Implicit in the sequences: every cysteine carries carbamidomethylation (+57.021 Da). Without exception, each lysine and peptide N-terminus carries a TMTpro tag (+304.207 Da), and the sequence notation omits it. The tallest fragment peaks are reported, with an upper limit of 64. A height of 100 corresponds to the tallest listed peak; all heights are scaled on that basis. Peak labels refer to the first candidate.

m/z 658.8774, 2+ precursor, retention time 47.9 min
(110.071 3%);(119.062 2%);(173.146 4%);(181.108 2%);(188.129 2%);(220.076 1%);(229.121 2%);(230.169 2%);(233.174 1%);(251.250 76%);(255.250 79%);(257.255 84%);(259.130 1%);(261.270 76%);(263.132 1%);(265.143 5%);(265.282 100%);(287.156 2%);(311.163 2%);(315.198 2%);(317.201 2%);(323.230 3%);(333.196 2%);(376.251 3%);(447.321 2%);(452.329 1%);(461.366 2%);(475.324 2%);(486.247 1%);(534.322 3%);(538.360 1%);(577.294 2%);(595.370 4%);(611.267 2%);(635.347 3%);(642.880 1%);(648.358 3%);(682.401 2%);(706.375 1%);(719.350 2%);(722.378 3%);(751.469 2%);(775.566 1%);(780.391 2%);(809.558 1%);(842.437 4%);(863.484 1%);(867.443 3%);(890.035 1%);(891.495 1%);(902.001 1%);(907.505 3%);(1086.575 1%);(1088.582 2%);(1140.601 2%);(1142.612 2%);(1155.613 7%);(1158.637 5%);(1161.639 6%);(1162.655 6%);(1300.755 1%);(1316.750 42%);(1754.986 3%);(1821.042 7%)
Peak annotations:
y2+: 538.360
y3+: 595.370
y4+: 682.401
y5+: 842.437
b1+: 376.251
b2+: 475.324
b3+: 635.347
b4+: 722.378
y4-NH3++: 333.196
a2+: 447.321
parent+: 1316.750
Candidate sequences: {"AVCSGSK": 0.90}
Chemical formula: C43[13C]14H99N11[15N]4O17S
Calculated monoisotopic mass: 1315.7415 Da
Precursor mass error: -1.0 ppm
Bond coverage: 5 of 6

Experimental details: organism=Cricetulus griseus. Sample details: run type: fraction series; strain: CHO-K1 GS; material: cells; extract: tryptic peptides, high pH reversed-phase fraction; fraction: fraction 3. Proteins were proteolysed with trypsin. The mass spectrometer used for acquisition was timsTOF Pro.